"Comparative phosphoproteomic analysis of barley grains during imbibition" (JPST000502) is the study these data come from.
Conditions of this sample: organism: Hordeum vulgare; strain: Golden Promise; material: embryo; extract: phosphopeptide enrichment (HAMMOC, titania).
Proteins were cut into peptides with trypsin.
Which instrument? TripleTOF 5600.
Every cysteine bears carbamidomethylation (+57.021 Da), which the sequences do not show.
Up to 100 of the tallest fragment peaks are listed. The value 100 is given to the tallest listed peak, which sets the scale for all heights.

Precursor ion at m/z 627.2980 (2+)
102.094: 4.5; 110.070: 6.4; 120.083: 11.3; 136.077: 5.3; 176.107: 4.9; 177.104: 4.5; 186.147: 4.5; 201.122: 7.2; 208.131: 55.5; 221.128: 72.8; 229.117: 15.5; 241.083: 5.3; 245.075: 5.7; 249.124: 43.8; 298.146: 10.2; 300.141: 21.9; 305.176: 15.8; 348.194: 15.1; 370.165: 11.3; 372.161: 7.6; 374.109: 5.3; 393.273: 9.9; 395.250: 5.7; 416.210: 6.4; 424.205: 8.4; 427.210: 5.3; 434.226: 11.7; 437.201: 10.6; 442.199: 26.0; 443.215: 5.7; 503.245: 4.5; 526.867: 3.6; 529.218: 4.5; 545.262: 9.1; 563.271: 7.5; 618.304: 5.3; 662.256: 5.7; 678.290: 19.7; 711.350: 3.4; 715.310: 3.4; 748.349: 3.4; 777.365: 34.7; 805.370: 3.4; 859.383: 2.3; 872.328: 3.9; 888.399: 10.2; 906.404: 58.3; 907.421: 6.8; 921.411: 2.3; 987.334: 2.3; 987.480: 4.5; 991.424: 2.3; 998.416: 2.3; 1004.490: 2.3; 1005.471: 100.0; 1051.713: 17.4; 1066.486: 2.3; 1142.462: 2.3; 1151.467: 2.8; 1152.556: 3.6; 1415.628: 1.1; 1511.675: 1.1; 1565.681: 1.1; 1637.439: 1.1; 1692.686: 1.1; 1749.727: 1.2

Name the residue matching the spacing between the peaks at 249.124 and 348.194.
Difference 99.070, in line with valine (V) (residue mass 99.068).

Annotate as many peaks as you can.
- immonium F, 120.083
- a2, 221.128
- internal-VE, 229.117
- b2, 249.124
- y3, 305.176
- b3, 348.194
- y4-H2O, 416.210
- y4, 434.226
- internal-VEVD, 443.215
- y9++, 503.245
- y5-H2O, 545.262
- y5, 563.271
- parent-H2O++, 618.304
- y6, 678.290
- y7, 777.365
- y8-H2O, 888.399
- y8, 906.404
- y9-H2O, 987.480
- y9, 1005.471
- y10, 1152.556

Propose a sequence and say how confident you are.
TFVEVDEEGTK
Estimated probability: 99%

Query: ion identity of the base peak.
mz=1005.471; ion=y9; description=the last 9 residues (VEVDEEGTK), charge 1+

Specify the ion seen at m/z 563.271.
The signal at m/z 563.271 corresponds to y5, namely the last 5 residues (EEGTK), charge 1+.